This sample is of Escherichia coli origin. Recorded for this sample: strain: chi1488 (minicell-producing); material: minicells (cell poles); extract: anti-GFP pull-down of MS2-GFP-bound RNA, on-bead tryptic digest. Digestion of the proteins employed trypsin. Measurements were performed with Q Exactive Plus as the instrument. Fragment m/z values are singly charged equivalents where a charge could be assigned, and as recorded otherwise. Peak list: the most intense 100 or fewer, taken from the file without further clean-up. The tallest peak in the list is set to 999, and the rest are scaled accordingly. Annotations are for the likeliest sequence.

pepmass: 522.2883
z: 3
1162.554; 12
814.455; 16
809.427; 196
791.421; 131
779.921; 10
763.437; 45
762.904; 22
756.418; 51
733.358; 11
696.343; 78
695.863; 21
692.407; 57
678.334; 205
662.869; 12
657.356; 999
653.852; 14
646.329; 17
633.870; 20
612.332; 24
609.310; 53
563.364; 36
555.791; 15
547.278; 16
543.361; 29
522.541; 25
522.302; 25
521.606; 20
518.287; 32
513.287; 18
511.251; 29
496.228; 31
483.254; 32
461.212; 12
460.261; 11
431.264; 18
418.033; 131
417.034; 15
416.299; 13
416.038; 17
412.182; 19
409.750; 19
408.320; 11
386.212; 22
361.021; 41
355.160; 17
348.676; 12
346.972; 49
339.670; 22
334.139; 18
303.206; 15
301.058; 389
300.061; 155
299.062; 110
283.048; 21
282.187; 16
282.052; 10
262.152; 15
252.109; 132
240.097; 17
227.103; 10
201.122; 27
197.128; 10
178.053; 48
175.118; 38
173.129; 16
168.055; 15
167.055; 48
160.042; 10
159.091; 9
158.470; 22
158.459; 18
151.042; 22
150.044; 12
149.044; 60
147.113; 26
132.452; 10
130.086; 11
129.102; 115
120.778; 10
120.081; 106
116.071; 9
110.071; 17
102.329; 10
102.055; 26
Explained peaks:
147.11  y1
303.21  y3
431.26  y4
657.36  y6
756.42  y7
252.11  b2
496.23  b4
609.31  b5
696.34  b6
348.68  b6²⁺
809.43  b7
129.10  y1-H2O
130.09  y1-NH3
678.33  b6-H2O
339.67  b6-H2O²⁺
791.42  b7-H2O
173.13  LS-CO internal
197.13  VP internal
201.12  LS internal
227.10  PE internal
355.16  PEQ internal
412.18  PEQG internal
511.25  PEQGV internal
102.06  E immonium
110.07  H immonium
120.08  F immonium
Possible peptides:
#1 HNPFLSLVPEQGVK (prob. 0.99)
Molecular formula: C72H113N19O20
Calculated mass: 1563.8409 Da
Bond coverage: 9 of 13
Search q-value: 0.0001
Protein match: Ribosomal protein uS12 methylthiotransferase RimO (rimO, P0AEI5)
Position in protein: 122-135
Species: Escherichia coli
Precursor neutral mass: 1563.843 Da